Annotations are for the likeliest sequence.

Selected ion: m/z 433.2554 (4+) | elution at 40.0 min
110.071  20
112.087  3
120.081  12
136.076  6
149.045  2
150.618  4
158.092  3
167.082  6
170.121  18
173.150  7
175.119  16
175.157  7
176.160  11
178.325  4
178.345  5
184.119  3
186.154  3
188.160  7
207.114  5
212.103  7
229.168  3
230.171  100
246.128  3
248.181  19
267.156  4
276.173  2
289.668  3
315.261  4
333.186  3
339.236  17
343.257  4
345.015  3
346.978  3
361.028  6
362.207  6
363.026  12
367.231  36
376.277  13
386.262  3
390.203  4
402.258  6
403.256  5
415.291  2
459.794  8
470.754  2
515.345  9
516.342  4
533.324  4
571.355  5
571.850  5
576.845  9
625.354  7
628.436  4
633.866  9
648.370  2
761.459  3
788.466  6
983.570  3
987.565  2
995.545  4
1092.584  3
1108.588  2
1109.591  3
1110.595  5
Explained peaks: [(110.071, "imm H"), (112.087, "imm R-NH3"), (120.081, "imm F"), (158.092, "y1-NH3"), (175.119, "y1"), (184.119, "b1(2+)"), (230.171, "tag ion"), (289.668, "b3(2+)"), (333.186, "b4(2+)"), (339.236, "a1"), (367.231, "b1"), (403.256, "y4(2+)"), (459.794, "y5(2+)"), (533.324, "y6(2+)"), (576.845, "y7(2+)"), (625.354, "y8-NH3(2+)"), (628.436, "y3-NH3"), (633.866, "y8(2+)"), (788.466, "y4-NH3")]
Match: [+229.1629]-HPNSFIC[+57.0215]LK[+229.1629]R
Match confidence: 99%
Molecular formula: C72[13C]8H130N20[15N]2O18S | Theoretical neutral mass: 1728.9863 Da | Mass error: +3.6 ppm | Intensity explained: 52% | Cleavages seen: 7 of 9 | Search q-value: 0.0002 | From protein: Mimecan (OGN, P20774) | Species: Homo sapiens

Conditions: Sample origin: Homo sapiens. Experimental condition: material: lower extremity artery. Digestion protease: trypsin. Instrument: TripleTOF 5600; fragmentation: HCD.